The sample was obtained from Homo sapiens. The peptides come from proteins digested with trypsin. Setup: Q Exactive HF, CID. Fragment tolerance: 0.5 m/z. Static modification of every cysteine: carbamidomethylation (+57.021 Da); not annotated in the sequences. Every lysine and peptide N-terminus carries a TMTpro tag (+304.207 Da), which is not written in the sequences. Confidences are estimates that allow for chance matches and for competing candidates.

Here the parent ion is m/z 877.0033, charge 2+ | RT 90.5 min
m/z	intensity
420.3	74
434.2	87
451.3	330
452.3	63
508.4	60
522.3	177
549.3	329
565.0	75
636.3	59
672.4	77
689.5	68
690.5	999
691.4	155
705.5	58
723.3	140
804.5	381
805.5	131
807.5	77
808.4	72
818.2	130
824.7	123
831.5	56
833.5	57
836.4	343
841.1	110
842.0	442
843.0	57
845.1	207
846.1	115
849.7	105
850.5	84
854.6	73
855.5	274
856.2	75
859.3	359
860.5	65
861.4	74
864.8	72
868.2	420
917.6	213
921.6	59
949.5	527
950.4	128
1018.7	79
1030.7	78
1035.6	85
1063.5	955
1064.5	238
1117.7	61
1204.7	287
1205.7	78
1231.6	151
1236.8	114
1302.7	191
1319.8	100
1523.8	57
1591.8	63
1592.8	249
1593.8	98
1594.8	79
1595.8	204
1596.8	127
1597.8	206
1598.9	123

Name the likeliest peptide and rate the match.
EDSSLLNPAAK (confidence 99%)

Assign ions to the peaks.
690.5 -> y4, 1063.5 -> b7, 949.5 -> b6, 868.2 -> precursor-H2O^2+, 804.5 -> y5, 836.4 -> b5, 451.3 -> y1, 549.3 -> b2, 1204.7 -> y9, 1064.5 -> b7 iso1, 917.6 -> y6, 1302.7 -> b10, 522.3 -> y2, 691.4 -> y4 iso1, 1231.6 -> b9, 723.3 -> b4, 805.5 -> y5 iso1, 950.4 -> b6 iso1, 1319.8 -> y10, 434.2 -> b1, 1035.6 -> a7, 1030.7 -> y7, 1205.7 -> y9 iso1, 672.4 -> y4-H2O, 452.3 -> y1 iso1, 1117.7 -> y8, 921.6 -> a6, 636.3 -> b3

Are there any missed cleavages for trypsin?
No site was missed.